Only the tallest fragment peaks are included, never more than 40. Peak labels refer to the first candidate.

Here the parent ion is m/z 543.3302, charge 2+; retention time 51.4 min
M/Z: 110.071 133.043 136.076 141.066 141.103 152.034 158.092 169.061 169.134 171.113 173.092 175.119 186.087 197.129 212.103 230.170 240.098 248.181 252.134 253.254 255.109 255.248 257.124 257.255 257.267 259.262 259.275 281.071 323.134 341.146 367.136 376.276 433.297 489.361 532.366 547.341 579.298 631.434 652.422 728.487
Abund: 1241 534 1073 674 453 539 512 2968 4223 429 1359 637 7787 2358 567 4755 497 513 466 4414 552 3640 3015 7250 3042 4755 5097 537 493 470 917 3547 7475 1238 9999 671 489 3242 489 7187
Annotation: {"376.276": "y1", "433.297": "y2", "532.366": "y3", "631.434": "y4", "728.487": "y5", "186.087": "b2", "257.124": "b3", "169.061": "b2-NH3", "240.098": "b3-NH3", "341.146": "b4-NH3", "158.092": "a2", "169.134": "int PV-CO", "173.092": "int AT", "197.129": "int PV", "230.170": "intact tag"}
Candidate: GQATPVVGK(tmt) (0.99)
Modified residues: a TMT 6/10/11-plex tag on K9 | Formula: C45[13C]4H85N12[15N]O14 | Bond coverage: 7 of 8 | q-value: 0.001 | Observed mass: 1084.646 Da

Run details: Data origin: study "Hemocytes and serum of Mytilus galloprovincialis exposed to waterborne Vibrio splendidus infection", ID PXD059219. Species sampled: Mytilus galloprovincialis. Hemolymph pools centrifuged into hemocytes and serum; urea/thiourea/CHAPS lysis, acetone precipitation, TCEP/IAA, trypsin digestion; TMT-10plex labelling (5 control, 5 infected), high-pH reversed-phase fractionation into 8 fractions; nanoLC-MS/MS on LTQ-Orbitrap Elite. Recorded for this sample: run type: fraction series; material: hemocytes; tmt mix: 5 control and 5 Vibrio splendidus infected pools; fraction: high pH fraction 3. Protein digestion was performed with trypsin. Spectra were acquired on LTQ Orbitrap Elite.